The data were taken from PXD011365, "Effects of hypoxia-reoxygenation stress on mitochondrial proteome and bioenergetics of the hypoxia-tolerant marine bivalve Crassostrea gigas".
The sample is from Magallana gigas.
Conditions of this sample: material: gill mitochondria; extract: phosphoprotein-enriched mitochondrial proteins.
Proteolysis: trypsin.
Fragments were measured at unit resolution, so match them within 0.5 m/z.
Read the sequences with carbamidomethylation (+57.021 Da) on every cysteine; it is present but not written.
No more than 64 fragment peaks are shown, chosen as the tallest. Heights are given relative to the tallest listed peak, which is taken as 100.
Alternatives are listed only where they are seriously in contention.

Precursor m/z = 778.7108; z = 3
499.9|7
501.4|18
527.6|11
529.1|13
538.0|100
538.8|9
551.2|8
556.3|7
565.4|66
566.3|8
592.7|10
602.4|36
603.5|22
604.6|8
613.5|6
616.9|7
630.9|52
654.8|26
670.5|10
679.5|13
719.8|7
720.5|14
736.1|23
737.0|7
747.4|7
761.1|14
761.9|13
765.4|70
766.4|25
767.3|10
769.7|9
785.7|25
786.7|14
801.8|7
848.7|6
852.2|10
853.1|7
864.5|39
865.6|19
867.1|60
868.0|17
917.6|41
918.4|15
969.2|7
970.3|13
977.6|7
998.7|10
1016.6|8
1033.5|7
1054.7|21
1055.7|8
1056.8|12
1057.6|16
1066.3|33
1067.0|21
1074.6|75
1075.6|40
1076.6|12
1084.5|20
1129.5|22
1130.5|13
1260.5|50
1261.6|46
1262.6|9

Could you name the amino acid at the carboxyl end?
Lysine, written K.

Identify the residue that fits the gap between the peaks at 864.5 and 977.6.
Difference 113.1, in line with leucine or isoleucine (L/I) (residue mass 113.1).

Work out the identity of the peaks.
{"501.4": "y5", "602.4": "y6 +T", "765.4": "y7 +Y", "864.5": "y8 +V", "977.6": "y9 +I", "1074.6": "y10 +P", "538.0": "y10++", "848.7": "y15++", "499.9": "b8++", "1129.5": "b9 +M", "565.4": "b9++", "1260.5": "b10 +M", "630.9": "b10++", "679.5": "b11++ +P", "736.1": "b12++ +I", "785.7": "b13++ +V", "867.1": "b14++ +Y", "917.6": "b15++ +T", "1016.6": "b17++ +PT", "1066.3": "b18++ +V", "747.4": "y7-H2O", "670.5": "b11-H2O++", "766.4": "y7 13C", "865.6": "y8 13C", "1075.6": "y10 13C", "1130.5": "b9 13C", "1261.6": "b10 13C"}

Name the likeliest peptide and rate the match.
- CLVEHTEEMMPIVYTPTVGK - 99%